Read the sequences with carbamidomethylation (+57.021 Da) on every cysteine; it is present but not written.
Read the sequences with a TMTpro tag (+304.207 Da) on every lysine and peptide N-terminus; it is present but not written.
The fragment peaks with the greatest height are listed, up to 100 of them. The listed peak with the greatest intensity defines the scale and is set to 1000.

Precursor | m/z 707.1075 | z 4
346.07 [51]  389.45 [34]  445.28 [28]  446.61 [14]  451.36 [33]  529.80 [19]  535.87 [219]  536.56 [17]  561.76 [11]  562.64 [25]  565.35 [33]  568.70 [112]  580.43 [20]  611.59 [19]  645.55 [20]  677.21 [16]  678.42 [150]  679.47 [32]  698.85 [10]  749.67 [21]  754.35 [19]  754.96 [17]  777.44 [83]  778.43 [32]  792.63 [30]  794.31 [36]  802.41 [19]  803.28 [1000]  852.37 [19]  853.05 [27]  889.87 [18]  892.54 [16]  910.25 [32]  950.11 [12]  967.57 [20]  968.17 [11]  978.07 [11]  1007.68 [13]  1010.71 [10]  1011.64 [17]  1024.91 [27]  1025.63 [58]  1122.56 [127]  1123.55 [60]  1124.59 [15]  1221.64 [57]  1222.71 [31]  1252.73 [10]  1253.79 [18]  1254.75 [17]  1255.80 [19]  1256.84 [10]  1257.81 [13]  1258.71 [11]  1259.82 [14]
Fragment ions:
y1 +K: 451.36
y11²⁺: 803.28
y11³⁺: 535.87
y13²⁺ +DV: 910.25
y15²⁺ +DD: 1024.91
b2 +ME: 565.35
b3 +I: 678.42
b4 +V: 777.44
b7 +DDD: 1122.56
b8 +V: 1221.64
y12³⁺ or y7²⁺: 568.70
b3 M+1: 679.47
b4 M+1: 778.43
b8 M+1: 1222.71
Proposed sequence: MEIVDDDVPSFHAHGYQEK [99%]
Modified residues: only the fixed ones | Theoretical neutral mass: 2824.3987 Da | Mass error: +0.8 ppm | Explained intensity: 70% | Bonds covered: 7 of 18 | Protein: Beta-crystallin B2 (Crybb2, P62696) | Neutral mass: 2824.401 Da

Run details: Organism of origin: Mus musculus. Experimental condition: material: retina; mixed conditions: nine mouse strains at 4, 12 and 18 months, both sexes, plus pooled carrier channel. The digest was prepared with trypsin. How were the spectra acquired? On Orbitrap Eclipse, using CID. Expect fragment mass errors of up to 0.5 m/z.